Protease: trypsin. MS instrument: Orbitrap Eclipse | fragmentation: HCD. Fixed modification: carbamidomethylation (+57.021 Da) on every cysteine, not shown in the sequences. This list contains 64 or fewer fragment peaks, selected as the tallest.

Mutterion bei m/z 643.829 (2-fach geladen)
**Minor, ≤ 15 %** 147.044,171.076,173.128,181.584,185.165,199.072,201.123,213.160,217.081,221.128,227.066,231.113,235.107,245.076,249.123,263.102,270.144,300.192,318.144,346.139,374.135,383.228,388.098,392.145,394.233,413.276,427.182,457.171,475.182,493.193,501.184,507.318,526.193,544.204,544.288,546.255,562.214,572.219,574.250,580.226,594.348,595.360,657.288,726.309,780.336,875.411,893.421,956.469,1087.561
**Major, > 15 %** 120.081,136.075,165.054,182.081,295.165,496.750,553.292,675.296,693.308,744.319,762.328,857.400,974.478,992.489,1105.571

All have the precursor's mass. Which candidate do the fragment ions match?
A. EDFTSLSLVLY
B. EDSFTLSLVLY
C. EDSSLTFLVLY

Candidate A: EDFTSLSLVLY.

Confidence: very strong
Assigned peaks:
m/z 182.081: y(1)+
m/z 295.165: y(2)+
m/z 394.233: y(3)+
m/z 507.318: y(4)+
m/z 594.348: y(5)+
m/z 245.076: b(2)+
m/z 392.145: b(3)+
m/z 493.193: b(4)+
m/z 580.226: b(5)+
m/z 693.308: b(6)+
m/z 780.336: b(7)+
m/z 893.421: b(8)+
m/z 992.489: b(9)+
m/z 1105.571: b(10)+
m/z 227.066: b(2)-H2O+
m/z 374.135: b(3)-H2O+
m/z 475.182: b(4)-H2O+
m/z 562.214: b(5)-H2O+
m/z 675.296: b(6)-H2O+
m/z 762.328: b(7)-H2O+
m/z 875.411: b(8)-H2O+
m/z 974.478: b(9)-H2O+
m/z 1087.561: b(10)-H2O+
m/z 217.081: a(2)+
m/z 173.128: int SL-CO
m/z 185.165: int LV-CO
m/z 201.123: int SL
m/z 213.160: int LV
m/z 221.128: int FT-CO
m/z 231.113: int FT-H2O
m/z 235.107: int DF-CO
m/z 249.123: int FT
m/z 263.102: int DF
m/z 300.192: int SLV
m/z 413.276: int LSLV
m/z 120.081: Imm-F
m/z 136.075: Imm-Y